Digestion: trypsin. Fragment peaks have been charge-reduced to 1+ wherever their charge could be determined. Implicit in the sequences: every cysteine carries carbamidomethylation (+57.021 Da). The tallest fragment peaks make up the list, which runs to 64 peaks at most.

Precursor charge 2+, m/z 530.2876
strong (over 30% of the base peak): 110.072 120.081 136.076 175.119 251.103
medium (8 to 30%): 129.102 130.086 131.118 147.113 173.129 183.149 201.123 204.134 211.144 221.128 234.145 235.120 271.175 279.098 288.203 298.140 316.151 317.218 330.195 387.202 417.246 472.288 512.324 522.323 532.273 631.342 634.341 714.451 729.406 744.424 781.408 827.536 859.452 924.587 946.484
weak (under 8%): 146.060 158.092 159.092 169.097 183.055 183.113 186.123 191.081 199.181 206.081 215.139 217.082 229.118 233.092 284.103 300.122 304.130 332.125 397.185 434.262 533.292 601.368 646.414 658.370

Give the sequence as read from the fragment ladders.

Converting the precursor at m/z 530.2876 (2+) to neutral mass gives 1058.561 Da.

The y series is read from the C-terminus and starts from water plus a proton (19.018):
y1 175.119: +156.101 = R
y2 288.203: +113.084 = L/I
y3 417.246: +129.043 = E
y4 532.273: +115.027 = D
y5 631.342: +99.069 = V
y6 744.424: +113.082 = L/I
y7 859.452: +115.028 = D
y8 946.484: +87.032 = S
Subtract the last y ion from the whole peptide (MH+): 113.08 = L/I

The b series goes from the N-terminus, and its starting value is a proton (1.007):
b2 201.123: +200.116 = a gap that fits L/I + S, or T + V (order open)
b3 316.151: +115.028 = D

The peptide in the match is LSDLVDEIR, at 1058.561 Da by calculation. The steps do not tell L from I, so the letters chosen there are not shown by the ladders.

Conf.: firm
Fragment ions: 175.119 y1, 288.203 y2, 417.246 y3, 532.273 y4, 631.342 y5, 744.424 y6, 859.452 y7, 946.484 y8, 201.123 b2, 316.151 b3, 158.092 y1-NH3, 271.175 y2-NH3, 183.113 b2-H2O, 298.140 b3-H2O, 173.129 a2